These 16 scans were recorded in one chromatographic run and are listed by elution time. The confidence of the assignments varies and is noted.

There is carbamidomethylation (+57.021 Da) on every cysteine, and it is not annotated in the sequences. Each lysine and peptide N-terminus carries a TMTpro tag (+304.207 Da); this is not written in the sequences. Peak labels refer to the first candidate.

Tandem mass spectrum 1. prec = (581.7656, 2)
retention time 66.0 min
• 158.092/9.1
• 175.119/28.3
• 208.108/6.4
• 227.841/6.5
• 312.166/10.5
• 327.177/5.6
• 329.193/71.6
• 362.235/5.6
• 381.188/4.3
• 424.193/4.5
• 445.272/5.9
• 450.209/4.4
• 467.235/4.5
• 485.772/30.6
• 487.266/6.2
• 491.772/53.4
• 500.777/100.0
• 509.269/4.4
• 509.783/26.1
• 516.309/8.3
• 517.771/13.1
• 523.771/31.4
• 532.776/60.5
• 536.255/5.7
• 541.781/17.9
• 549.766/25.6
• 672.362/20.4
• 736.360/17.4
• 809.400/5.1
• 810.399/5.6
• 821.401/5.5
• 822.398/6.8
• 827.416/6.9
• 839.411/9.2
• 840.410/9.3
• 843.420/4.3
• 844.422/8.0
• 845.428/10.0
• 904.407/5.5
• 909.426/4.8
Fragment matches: 175.119 -> y1 +R, 329.193 -> y3 +PG, 362.235 -> b1 +G, 509.269 -> b2 +M[+15.9949], 158.092 -> y1-NH3, 312.166 -> y3-NH3, 445.272 -> b2-CH4SO, 516.309 -> b3-CH4SO, 736.360 -> b5-H3PO4, 532.776 -> precursor-H3PO4^2, 549.766 -> precursor-CH4SO^2
Proposed sequence: GM[+15.9949]ASS[+79.9663]PGR
Probability correct: 85%
Competing matches: GM[+15.9949]AS[+79.9663]SPGR (10%)
Positional isomers that this scan does not fully resolve.
Neutral mass: 1161.517 Da

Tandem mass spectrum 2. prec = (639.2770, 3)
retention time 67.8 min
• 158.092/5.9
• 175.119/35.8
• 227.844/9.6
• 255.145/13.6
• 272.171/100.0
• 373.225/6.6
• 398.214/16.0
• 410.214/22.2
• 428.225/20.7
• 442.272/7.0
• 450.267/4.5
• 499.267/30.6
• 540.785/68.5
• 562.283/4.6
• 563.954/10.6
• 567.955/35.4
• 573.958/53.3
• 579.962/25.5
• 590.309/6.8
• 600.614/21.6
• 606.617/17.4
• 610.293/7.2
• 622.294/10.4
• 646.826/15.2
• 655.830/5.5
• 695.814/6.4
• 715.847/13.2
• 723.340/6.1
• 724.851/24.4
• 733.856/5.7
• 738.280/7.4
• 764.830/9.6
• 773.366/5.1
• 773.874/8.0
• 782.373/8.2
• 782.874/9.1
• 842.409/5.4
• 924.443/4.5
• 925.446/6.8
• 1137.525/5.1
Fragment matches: 175.119 -> y1 +R, 272.171 -> y2 +P, 738.280 -> y6, 442.272 -> b1 +H, 373.225 -> b3^2 +FR, 499.267 -> b5^2 +HD, 695.814 -> b8^2 +T[+79.9663]PD, 158.092 -> y1-NH3, 255.145 -> y2-NH3, 428.225 -> y4-H3PO4, 540.785 -> b6-H3PO4^2, 646.826 -> b8-H3PO4^2, 606.617 -> precursor-H3PO4^3
Proposed sequence: HFRHDT[+79.9663]PDSS[+79.9663]PR
Probability correct: 95%
Competing matches: HFRHDT[+79.9663]PDS[+79.9663]SPR (5%)
Positional isomers that this scan does not fully resolve.
Neutral mass: 1914.809 Da

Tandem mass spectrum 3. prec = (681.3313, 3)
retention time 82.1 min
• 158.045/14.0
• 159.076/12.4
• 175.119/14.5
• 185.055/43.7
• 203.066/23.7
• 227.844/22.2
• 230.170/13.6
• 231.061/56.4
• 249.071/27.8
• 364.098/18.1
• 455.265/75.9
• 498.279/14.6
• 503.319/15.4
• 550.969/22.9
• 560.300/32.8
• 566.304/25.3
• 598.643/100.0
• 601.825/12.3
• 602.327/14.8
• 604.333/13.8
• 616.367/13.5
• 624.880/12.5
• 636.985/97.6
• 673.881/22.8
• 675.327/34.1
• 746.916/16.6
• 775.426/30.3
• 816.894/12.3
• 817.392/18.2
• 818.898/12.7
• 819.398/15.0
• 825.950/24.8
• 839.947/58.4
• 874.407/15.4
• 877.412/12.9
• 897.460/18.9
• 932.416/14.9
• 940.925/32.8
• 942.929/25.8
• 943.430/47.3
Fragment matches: 249.071 -> y2 +DD, 364.098 -> y3 +D, 624.880 -> b5^2, 746.916 -> b7^2 +DE, 775.426 -> b8^2 +G, 839.947 -> b9^2 +E, 897.460 -> b10^2 +D, 231.061 -> y2-H2O, 503.319 -> b3-NH3^2, 616.367 -> b5-NH3^2, 673.881 -> b6-NH3^2, 675.327 -> precursor-H2O^3
Proposed sequence: KREPEDEGEDDD
Probability correct: 90%
Competing matches: n/a
Neutral mass: 2040.972 Da

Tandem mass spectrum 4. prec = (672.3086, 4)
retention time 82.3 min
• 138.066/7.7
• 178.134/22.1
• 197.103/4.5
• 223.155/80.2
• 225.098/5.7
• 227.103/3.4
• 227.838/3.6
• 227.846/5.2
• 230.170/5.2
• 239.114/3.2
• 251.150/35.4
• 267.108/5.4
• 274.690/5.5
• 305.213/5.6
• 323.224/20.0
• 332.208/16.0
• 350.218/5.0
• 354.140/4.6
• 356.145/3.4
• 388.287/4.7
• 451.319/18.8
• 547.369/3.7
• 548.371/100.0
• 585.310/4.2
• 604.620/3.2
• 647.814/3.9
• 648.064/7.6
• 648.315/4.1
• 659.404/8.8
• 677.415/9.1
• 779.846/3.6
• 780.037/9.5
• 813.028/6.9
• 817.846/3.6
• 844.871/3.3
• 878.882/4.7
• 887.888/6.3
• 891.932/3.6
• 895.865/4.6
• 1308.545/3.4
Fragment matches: 451.319 -> y1 +K, 548.371 -> y2 +P, 274.690 -> y2^2, 677.415 -> y3 +E, 659.404 -> y3-H2O, 779.846 -> b12-H3PO4^2, 887.888 -> b14-H3PO4^2, 647.814 -> precursor-H3PO4^4, 354.140 -> ESH internal, 305.213 -> tag ion, 648.064 -> precursor-H3PO4^4 isotope, 648.315 -> precursor-H3PO4^4 2nd isotope
Proposed sequence: HIVSNDSSDS[+79.9663]DDESHEPK
Probability correct: 25%
Competing matches: HIVSNDS[+79.9663]SDSDDESHEPK (25%); HIVSNDSS[+79.9663]DSDDESHEPK (20%); HIVS[+79.9663]NDSSDSDDESHEPK (15%)
Positional isomers that this scan does not fully resolve.
Neutral mass: 2685.205 Da

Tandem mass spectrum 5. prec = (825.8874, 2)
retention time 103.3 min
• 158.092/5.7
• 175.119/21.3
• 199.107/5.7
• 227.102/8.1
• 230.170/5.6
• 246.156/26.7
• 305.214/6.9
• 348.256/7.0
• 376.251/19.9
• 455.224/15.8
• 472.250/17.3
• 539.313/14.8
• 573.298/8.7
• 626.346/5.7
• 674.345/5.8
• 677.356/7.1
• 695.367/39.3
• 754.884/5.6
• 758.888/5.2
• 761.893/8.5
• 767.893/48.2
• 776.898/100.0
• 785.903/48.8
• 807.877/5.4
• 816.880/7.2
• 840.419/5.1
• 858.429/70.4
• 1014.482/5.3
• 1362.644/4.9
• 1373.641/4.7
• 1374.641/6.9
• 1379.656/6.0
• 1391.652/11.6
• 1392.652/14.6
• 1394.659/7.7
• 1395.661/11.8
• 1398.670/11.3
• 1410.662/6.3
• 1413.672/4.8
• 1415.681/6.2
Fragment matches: 175.119 -> y1 +R, 246.156 -> y2 +A, 472.250 -> y4 +PE, 573.298 -> y5 +T, 674.345 -> y6 +T, 858.429 -> y8 +PS, 376.251 -> b1 +A, 539.313 -> b2 +Y, 626.346 -> b3 +S, 158.092 -> y1-NH3, 455.224 -> y4-NH3, 840.419 -> y8-H2O, 1014.482 -> y10-H3PO4, 695.367 -> b4-H3PO4, 348.256 -> a1, 776.898 -> precursor-H3PO4^2, 816.880 -> precursor-H2O^2, 199.107 -> TP internal, 227.102 -> PE internal, 305.214 -> tag ion
Proposed sequence: AYSS[+79.9663]PSTTPEAR
Probability correct: 99%
Competing matches: n/a
Neutral mass: 1649.760 Da

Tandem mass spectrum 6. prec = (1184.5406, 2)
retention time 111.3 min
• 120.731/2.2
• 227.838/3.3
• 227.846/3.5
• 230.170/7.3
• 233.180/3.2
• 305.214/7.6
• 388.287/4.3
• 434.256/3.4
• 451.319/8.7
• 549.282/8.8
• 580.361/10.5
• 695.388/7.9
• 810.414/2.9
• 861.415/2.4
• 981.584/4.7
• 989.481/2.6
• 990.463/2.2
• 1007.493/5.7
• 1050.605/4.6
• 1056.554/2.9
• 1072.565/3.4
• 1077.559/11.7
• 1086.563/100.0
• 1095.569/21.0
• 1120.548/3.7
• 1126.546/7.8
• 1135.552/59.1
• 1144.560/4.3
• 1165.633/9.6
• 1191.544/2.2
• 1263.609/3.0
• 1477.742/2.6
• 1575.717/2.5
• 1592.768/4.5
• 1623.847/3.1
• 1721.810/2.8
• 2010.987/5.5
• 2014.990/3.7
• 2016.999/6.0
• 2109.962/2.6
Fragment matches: 451.319 -> y1 +K, 580.361 -> y2 +E, 695.388 -> y3 +D, 810.414 -> y4 +D, 434.256 -> b1 +E, 549.282 -> b2 +D, 981.584 -> b3 +K, 1263.609 -> b5 +S[+79.9663]D, 1007.493 -> y6-H3PO4, 1721.810 -> y9-H3PO4, 861.415 -> y9-H3PO4^2, 1050.605 -> b4-H3PO4, 1165.633 -> b5-H3PO4, 1575.717 -> b8-H3PO4, 1135.552 -> precursor-H3PO4^2, 305.214 -> tag ion
Proposed sequence: EDKS[+79.9663]DQS[+79.9663]DDEK
Probability correct: 99%
Competing matches: n/a
Neutral mass: 2367.067 Da

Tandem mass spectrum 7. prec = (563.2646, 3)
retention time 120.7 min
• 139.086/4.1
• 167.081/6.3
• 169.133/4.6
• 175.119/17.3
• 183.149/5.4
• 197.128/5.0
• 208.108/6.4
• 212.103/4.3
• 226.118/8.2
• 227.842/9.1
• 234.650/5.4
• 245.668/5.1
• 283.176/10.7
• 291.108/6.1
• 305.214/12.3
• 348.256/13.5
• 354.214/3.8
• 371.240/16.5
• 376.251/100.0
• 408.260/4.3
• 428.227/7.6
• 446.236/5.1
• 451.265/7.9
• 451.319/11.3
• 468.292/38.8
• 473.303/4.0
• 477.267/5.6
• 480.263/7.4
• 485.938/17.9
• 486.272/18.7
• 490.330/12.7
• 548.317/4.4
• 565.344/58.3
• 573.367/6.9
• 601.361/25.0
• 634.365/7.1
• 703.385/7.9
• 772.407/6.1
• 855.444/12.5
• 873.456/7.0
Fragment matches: 175.119 -> y1 +R, 371.240 -> y3 +PV, 468.292 -> y4 +P, 234.650 -> y4^2, 565.344 -> y5 +P, 283.176 -> y5^2, 376.251 -> b1 +A, 473.303 -> b2 +P, 601.361 -> b3 +Q, 354.214 -> y3-NH3, 451.265 -> y4-NH3, 548.317 -> y5-NH3, 634.365 -> y6-H3PO4, 348.256 -> a1, 573.367 -> a3, 169.133 -> PV-CO internal, 197.128 -> PV internal, 226.118 -> PQ internal, 305.214 -> tag ion
Proposed sequence: APQTS[+79.9663]SS[+79.9663]PPPVR
Probability correct: 35%
Competing matches: APQTSS[+79.9663]S[+79.9663]PPPVR (30%); APQT[+79.9663]SSS[+79.9663]PPPVR (20%)
Positional isomers that this scan does not fully resolve.
Neutral mass: 1686.772 Da

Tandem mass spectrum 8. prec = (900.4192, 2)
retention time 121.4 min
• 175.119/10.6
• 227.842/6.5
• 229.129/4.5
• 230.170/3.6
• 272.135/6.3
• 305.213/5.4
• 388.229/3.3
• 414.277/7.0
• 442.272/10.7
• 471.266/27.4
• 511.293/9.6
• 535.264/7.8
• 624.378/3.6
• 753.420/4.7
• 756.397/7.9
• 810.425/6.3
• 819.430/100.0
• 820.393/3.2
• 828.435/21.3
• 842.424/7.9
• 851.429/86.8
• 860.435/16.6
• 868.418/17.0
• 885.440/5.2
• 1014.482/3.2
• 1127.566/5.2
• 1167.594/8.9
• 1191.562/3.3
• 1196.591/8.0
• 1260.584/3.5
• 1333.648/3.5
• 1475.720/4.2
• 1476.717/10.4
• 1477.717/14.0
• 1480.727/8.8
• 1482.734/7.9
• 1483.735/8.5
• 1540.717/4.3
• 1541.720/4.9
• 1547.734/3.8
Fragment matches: 175.119 -> y1 +R, 388.229 -> y3 +VN, 535.264 -> y4 +M[+15.9949], 820.393 -> y7 +GLD, 1191.562 -> y10 +LEE, 442.272 -> b1 +H, 272.135 -> y2-NH3, 471.266 -> y4-CH4SO, 756.397 -> y7-CH4SO, 885.440 -> y8-CH4SO, 1014.482 -> y9-CH4SO, 1127.566 -> y10-CH4SO, 1260.584 -> y11-H3PO4, 511.293 -> b2-H3PO4, 624.378 -> b3-H3PO4, 753.420 -> b4-H3PO4, 1167.594 -> b8-H3PO4, 414.277 -> a1, 851.429 -> precursor-H3PO4^2, 868.418 -> precursor-CH4SO^2, 305.213 -> tag ion
Proposed sequence: HS[+79.9663]LEEGLDM[+15.9949]VNR
Probability correct: 99%
Competing matches: n/a
Neutral mass: 1798.824 Da

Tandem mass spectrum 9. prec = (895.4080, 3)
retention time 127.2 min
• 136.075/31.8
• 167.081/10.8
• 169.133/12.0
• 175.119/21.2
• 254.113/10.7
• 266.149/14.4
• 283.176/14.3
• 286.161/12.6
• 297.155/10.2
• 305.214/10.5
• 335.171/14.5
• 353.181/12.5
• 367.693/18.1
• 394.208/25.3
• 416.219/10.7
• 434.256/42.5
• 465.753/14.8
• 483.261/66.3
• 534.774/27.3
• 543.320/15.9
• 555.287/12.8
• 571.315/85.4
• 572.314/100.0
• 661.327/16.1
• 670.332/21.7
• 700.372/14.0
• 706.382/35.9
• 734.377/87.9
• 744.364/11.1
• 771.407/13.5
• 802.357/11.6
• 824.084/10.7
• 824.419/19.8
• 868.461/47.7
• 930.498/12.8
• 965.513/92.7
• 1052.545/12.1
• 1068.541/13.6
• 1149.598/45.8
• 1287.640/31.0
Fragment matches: 175.119 -> y1 +R, 572.314 -> y6, 700.372 -> y7 +Q, 771.407 -> y8 +A, 868.461 -> y9 +P, 965.513 -> y10 +P, 483.261 -> y10^2, 1052.545 -> y11 +S, 1149.598 -> y12 +P, 434.256 -> b1 +E, 571.315 -> b2 +H, 286.161 -> b2^2, 734.377 -> b3 +Y, 367.693 -> b3^2, 416.219 -> b4^2 +P, 930.498 -> b5 +V, 465.753 -> b5^2, 555.287 -> y6-NH3, 543.320 -> a2, 706.382 -> a3, 266.149 -> PPA internal, 297.155 -> PAQ internal, 353.181 -> SPPA internal, 394.208 -> PPAQ internal, 136.075 -> imm Y, 305.214 -> tag ion
Proposed sequence: EHYPVSS[+79.9663]PSS[+79.9663]PSPPAQPGGVSR
Probability correct: 55%
Competing matches: EHYPVSSPS[+79.9663]S[+79.9663]PSPPAQPGGVSR (10%); EHYPVS[+79.9663]SPSS[+79.9663]PSPPAQPGGVSR (10%); EHYPVS[+79.9663]S[+79.9663]PSSPSPPAQPGGVSR (10%)
Positional isomers that this scan does not fully resolve.
Neutral mass: 2683.202 Da

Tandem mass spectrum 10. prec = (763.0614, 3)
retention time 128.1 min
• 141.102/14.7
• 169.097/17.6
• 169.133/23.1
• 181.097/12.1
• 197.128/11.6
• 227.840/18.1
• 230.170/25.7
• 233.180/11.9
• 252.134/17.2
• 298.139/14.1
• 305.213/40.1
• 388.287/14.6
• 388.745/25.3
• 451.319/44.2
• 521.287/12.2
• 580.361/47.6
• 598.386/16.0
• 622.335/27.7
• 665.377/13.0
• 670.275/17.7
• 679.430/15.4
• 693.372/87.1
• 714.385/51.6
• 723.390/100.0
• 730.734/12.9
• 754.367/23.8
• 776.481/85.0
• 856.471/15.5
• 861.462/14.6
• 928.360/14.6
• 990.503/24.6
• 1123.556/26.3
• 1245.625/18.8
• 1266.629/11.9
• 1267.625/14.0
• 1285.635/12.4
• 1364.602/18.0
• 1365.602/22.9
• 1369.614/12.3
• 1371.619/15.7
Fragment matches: 451.319 -> y1 +K, 580.361 -> y2 +E, 679.430 -> y3 +V, 776.481 -> y4 +P, 388.745 -> y4^2, 521.287 -> b2 +SE, 622.335 -> b3 +T, 693.372 -> b4 +A, 861.462 -> b6 +PA, 990.503 -> b7 +E, 1245.625 -> b10-H3PO4, 665.377 -> a4, 298.139 -> PAE internal, 305.213 -> tag ion
Proposed sequence: SETAPAETAT[+79.9663]PAPVEK
Probability correct: 80%
Competing matches: SETAPAET[+79.9663]ATPAPVEK (15%)
Positional isomers that this scan does not fully resolve.
Neutral mass: 2286.162 Da

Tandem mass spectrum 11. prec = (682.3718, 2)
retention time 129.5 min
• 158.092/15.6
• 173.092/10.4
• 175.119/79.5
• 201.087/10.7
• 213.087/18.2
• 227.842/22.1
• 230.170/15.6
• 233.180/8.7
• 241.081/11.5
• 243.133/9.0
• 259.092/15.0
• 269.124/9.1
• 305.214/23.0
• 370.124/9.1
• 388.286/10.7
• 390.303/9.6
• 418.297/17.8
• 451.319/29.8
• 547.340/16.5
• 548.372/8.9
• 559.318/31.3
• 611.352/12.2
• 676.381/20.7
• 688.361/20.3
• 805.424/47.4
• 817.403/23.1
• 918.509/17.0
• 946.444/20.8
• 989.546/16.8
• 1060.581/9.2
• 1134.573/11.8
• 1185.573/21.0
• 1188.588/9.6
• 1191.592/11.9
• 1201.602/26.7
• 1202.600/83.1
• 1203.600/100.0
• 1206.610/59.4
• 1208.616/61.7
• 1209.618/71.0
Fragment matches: 175.119 -> y1 +R, 559.318 -> y5, 688.361 -> y6 +E, 817.403 -> y7 +E, 946.444 -> y8 +E, 418.297 -> b1 +L, 547.340 -> b2 +E, 676.381 -> b3 +E, 805.424 -> b4 +E, 918.509 -> b5 +L, 989.546 -> b6 +A, 1060.581 -> b7 +A, 158.092 -> y1-NH3, 390.303 -> a1, 305.214 -> tag ion
Proposed sequence: LEEELAAER
Probability correct: 99%
Competing matches: n/a
Neutral mass: 1362.729 Da

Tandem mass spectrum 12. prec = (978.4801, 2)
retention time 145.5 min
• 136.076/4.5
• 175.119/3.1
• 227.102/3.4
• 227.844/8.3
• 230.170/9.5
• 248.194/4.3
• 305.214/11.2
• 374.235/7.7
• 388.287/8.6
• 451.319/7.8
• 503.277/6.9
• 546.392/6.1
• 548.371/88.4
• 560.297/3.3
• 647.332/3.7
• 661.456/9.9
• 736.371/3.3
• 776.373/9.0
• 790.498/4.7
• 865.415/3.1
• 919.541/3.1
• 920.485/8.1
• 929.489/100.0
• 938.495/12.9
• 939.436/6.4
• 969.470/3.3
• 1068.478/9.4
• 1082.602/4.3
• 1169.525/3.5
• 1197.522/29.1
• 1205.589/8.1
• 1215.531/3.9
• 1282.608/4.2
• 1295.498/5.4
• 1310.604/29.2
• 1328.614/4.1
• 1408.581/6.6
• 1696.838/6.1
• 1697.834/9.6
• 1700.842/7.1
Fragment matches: 451.319 -> y1 +K, 548.371 -> y2 +P, 661.456 -> y3 +I, 790.498 -> y4 +E, 919.541 -> y5 +E, 1082.602 -> y6 +Y, 1295.498 -> b8, 1408.581 -> b9 +I, 503.277 -> b2-H3PO4, 560.297 -> b3-H3PO4, 647.332 -> b4-H3PO4, 776.373 -> b5-H3PO4, 939.436 -> b6-H3PO4, 1068.478 -> b7-H3PO4, 1197.522 -> b8-H3PO4, 1310.604 -> b9-H3PO4, 929.489 -> precursor-H3PO4^2, 969.470 -> precursor-H2O^2, 136.076 -> imm Y, 305.214 -> tag ion
Proposed sequence: S[+79.9663]EGSEYEEIPK
Probability correct: 50%
Competing matches: S[+79.9663]EGSEYEELPK (50%)
The I/L forms fit the peaks equally well.
Neutral mass: 1954.946 Da

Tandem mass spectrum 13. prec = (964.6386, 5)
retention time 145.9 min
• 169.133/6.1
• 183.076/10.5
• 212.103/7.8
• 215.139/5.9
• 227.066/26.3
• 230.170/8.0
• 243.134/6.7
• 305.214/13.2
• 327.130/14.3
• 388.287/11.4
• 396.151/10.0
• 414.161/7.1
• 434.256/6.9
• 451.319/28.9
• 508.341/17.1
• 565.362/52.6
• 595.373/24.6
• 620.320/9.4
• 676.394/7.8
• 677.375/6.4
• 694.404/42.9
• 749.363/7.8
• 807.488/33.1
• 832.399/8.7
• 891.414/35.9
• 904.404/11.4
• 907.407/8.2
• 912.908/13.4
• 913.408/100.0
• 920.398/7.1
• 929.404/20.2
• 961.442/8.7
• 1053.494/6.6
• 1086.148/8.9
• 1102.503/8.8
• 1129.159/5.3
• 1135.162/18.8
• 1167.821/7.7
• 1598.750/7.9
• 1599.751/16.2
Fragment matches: 451.319 -> y1 +K, 565.362 -> y2 +N, 694.404 -> y3 +E, 807.488 -> y4 +L, 434.256 -> b1 +E, 620.320 -> b3 +GE, 749.363 -> b4 +E, 676.394 -> y3-H2O, 677.375 -> y3-NH3, 832.399 -> b5-H3PO4, 961.442 -> b6-H3PO4, 327.130 -> PND internal, 305.214 -> tag ion
Proposed sequence: EGEET[+79.9663]EGSEEDDKENDKTEEM[+15.9949]PNDS[+79.9663]VLENK
Probability correct: 30%
Competing matches: EGEETEGS[+79.9663]EEDDKENDKTEEM[+15.9949]PNDS[+79.9663]VLENK (25%); EGEET[+79.9663]EGS[+79.9663]EEDDKENDKTEEM[+15.9949]PNDSVLENK (20%); EGEET[+79.9663]EGSEEDDKENDKT[+79.9663]EEM[+15.9949]PNDSVLENK (5%)
Positional isomers that this scan does not fully resolve.
Neutral mass: 4818.157 Da

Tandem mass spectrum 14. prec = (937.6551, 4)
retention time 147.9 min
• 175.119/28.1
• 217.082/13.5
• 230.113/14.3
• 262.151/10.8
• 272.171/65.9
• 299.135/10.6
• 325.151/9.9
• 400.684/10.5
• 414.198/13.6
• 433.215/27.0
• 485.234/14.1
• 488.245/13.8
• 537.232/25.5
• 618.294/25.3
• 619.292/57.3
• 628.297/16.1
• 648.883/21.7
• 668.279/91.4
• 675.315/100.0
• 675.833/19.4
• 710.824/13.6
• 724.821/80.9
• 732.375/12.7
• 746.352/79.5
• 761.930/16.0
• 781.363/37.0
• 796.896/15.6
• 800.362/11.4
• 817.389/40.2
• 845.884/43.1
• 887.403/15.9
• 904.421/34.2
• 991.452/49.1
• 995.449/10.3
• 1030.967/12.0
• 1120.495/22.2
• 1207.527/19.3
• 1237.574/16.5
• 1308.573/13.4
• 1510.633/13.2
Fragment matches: 175.119 -> y1 +R, 262.151 -> y2 +S, 433.215 -> y4 +GN, 618.294 -> y6 +GQ, 675.315 -> y7 +G, 746.352 -> y8 +A, 817.389 -> y9 +A, 904.421 -> y10 +S, 991.452 -> y11 +S, 1120.495 -> y12 +E, 1207.527 -> y13 +S, 1308.573 -> y14 +T, 1510.633 -> y16 +SD, 800.362 -> b4, 400.684 -> b4^2, 537.232 -> b7^2 +ASD, 668.279 -> b9^2 +FD, 724.821 -> b10^2 +L, 781.363 -> b11^2 +L, 845.884 -> b12^2 +E, 887.403 -> y10-NH3, 488.245 -> b7-H3PO4^2, 1237.574 -> b9-H3PO4, 619.292 -> b9-H3PO4^2, 675.833 -> b10-H3PO4^2, 732.375 -> b11-H3PO4^2, 796.896 -> b12-H3PO4^2, 995.449 -> b15-NH3^2, 1030.967 -> b16-NH3^2, 217.082 -> DT internal, 230.113 -> TQ internal
Proposed sequence: RGS[+79.9663]DASDFDLLETQSACSDTSESSAAGGQGNSR
Probability correct: 85%
Competing matches: RGSDAS[+79.9663]DFDLLETQSACSDTSESSAAGGQGNSR (15%)
Positional isomers that this scan does not fully resolve.
Neutral mass: 3746.591 Da

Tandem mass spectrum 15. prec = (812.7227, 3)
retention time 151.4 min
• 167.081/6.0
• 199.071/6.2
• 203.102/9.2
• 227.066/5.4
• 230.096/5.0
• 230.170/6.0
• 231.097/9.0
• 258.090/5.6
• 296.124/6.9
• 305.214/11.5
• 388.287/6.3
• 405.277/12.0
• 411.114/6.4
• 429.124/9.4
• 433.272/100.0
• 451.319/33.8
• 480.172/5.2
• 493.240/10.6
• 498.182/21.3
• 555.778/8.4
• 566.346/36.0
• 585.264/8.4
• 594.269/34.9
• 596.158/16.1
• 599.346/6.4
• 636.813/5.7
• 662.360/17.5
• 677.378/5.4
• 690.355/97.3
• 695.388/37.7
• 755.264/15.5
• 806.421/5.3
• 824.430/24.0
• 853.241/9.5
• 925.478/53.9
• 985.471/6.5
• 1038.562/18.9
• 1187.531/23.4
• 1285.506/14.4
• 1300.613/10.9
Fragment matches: 451.319 -> y1 +K, 566.346 -> y2 +D, 695.388 -> y3 +E, 824.430 -> y4 +E, 925.478 -> y5 +T, 1038.562 -> y6 +I, 433.272 -> b1 +Q, 690.355 -> b3 +PC, 1285.506 -> b8, 677.378 -> y3-H2O, 806.421 -> y4-H2O, 985.471 -> b6-H3PO4, 1187.531 -> b8-H3PO4, 1300.613 -> b9-H3PO4, 405.277 -> a1, 662.360 -> a3, 203.102 -> TE-CO internal, 230.096 -> PC-CO internal, 231.097 -> TE internal, 258.090 -> PC internal, 596.158 -> PS[+79.9663]ESD internal, 305.214 -> tag ion
Proposed sequence: QPCPS[+79.9663]ESDIITEEDK
Probability correct: 95%
Competing matches: n/a
Neutral mass: 2435.146 Da

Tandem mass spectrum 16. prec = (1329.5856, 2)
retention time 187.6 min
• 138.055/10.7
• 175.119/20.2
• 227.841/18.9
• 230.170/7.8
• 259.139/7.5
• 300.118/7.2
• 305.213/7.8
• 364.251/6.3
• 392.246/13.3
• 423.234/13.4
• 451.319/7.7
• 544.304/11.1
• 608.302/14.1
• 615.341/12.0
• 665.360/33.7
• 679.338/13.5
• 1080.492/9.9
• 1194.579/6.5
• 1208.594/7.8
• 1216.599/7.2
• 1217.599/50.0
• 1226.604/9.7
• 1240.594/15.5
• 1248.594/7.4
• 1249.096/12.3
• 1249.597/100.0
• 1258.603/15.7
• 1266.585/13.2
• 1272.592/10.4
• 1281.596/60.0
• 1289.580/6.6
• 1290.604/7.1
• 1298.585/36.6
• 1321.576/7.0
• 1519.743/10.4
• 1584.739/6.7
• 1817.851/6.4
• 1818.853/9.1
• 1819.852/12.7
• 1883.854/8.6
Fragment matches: 175.119 -> y1 +R, 423.234 -> y3 +FT, 665.360 -> y5 +LE, 1080.492 -> y9, 392.246 -> b1 +S, 259.139 -> y2-NH3, 1817.851 -> y16-CH4SO, 608.302 -> b3-H3PO4, 679.338 -> b4-H3PO4, 364.251 -> a1, 300.118 -> PSD internal, 305.213 -> tag ion, 1818.853 -> y16-CH4SO isotope, 1819.852 -> y16-CH4SO 2nd isotope
Proposed sequence: SM[+15.9949]S[+79.9663]APSDLEM[+15.9949]IGNEDLEFTR
Probability correct: 75%
Competing matches: SM[+15.9949]SAPS[+79.9663]DLEM[+15.9949]IGNEDLEFTR (10%)
Positional isomers that this scan does not fully resolve.
Neutral mass: 2657.157 Da

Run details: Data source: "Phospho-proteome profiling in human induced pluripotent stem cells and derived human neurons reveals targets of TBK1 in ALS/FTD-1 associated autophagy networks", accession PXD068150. Organism of origin: Homo sapiens. The sample: method: TMTpro 18-plex, Orbitrap HCD MS2. Peptides were produced with trypsin as the protease. Fragmented by HCD.